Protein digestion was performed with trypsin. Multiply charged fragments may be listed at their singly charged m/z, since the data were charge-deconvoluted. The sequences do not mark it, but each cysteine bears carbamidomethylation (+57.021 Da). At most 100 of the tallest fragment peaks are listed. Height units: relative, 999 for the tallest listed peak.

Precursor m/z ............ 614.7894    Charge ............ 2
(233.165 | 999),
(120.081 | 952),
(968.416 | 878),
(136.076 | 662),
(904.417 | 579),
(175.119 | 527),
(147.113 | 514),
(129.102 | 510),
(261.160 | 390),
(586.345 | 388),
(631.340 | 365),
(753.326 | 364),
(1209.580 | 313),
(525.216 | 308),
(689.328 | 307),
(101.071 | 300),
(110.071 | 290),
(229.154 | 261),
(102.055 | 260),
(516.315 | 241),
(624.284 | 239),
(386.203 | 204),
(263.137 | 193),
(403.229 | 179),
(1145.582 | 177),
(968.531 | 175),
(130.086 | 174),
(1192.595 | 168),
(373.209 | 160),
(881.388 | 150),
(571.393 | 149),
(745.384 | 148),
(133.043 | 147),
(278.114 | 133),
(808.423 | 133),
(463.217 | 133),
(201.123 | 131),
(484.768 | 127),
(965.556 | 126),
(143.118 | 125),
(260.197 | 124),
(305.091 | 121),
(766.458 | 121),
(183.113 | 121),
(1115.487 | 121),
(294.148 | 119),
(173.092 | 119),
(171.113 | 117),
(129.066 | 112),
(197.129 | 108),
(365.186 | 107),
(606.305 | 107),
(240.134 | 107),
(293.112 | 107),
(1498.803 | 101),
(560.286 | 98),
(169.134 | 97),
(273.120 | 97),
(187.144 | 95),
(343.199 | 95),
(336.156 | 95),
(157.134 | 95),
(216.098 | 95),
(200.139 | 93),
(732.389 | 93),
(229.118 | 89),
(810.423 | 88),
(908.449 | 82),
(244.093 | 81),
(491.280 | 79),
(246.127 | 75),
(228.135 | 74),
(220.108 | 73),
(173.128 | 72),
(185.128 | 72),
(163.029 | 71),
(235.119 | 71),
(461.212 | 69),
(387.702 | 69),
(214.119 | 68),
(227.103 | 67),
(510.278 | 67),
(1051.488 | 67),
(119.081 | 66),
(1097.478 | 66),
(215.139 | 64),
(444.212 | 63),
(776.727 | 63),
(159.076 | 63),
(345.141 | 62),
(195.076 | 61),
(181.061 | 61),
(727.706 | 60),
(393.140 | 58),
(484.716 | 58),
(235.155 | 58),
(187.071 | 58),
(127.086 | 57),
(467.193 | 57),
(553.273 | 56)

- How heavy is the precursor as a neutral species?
  In daltons, 1227.564, from (m/z − 1.00728) × 2.

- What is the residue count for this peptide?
  Peptide length = 10 residues.

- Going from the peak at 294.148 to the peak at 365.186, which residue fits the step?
  Gap: 71.038 | Match: alanine (A) | Residue mass: 71.037

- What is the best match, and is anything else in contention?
  LFSQEVCAM(+15.99)K (confidence 0.99)

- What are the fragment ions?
  101.071 -> immonium Q, 102.055 -> immonium E, 120.081 -> immonium F, 129.102 -> y1-H2O, 130.086 -> y1-NH3, 133.043 -> immonium C(cam), 147.113 -> y1, 233.165 -> a2, 261.160 -> b2, 294.148 -> y2, 345.141 -> int(SQE), 365.186 -> y3, 484.716 -> y8²⁺, 525.216 -> y4, 560.286 -> y5-CH4SO, 624.284 -> y5, 689.328 -> y6-CH4SO, 753.326 -> y6, 881.388 -> y7, 904.417 -> y8-CH4SO, 968.416 -> y8, 1051.488 -> y9-CH4SO, 1097.478 -> y9-H2O, 1115.487 -> y9